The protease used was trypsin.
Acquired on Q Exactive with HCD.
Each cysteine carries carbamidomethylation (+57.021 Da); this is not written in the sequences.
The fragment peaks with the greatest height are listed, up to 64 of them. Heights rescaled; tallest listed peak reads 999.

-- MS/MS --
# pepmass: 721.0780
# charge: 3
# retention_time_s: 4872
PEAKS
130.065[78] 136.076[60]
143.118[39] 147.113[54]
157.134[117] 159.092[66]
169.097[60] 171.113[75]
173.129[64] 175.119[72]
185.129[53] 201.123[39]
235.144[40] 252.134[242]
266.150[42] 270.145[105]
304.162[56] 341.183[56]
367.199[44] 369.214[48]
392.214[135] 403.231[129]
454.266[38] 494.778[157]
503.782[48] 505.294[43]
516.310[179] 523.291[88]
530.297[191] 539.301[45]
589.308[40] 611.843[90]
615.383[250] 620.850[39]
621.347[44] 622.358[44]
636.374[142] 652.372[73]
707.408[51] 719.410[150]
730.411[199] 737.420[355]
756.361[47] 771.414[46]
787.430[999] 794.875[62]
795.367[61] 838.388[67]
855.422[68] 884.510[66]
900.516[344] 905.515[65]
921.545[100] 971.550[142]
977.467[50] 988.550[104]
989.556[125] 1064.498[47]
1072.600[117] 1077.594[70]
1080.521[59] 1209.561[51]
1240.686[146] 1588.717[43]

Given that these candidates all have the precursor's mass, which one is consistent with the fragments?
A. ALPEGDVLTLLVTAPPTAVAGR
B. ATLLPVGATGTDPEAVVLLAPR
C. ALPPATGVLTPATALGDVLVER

ALPPATGVLTPATALGDVLVER, labeled C.

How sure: 0.99
Peaks accounted for: 143.12 -> internal LG-CO; 157.13 -> a2; 169.10 -> internal PA; 171.11 -> internal LG; 175.12 -> y1; 185.13 -> b2; 252.13 -> internal PAT-H2O; 266.15 -> internal PPA; 270.15 -> internal PAT; 304.16 -> y2; 341.18 -> internal PATA; 367.20 -> internal PPAT; 403.23 -> y3; 454.27 -> internal PATAL; 516.31 -> y4; 523.29 -> internal PPATGV; 611.84 -> y12-H2O^2; 615.38 -> y5; 620.85 -> y12^2; 621.35 -> y12^2 iso1; 707.41 -> b8; 730.41 -> y6; 787.43 -> y7; 900.52 -> y8; 921.55 -> b10; 971.55 -> y9; 1072.60 -> y10; 1240.69 -> y12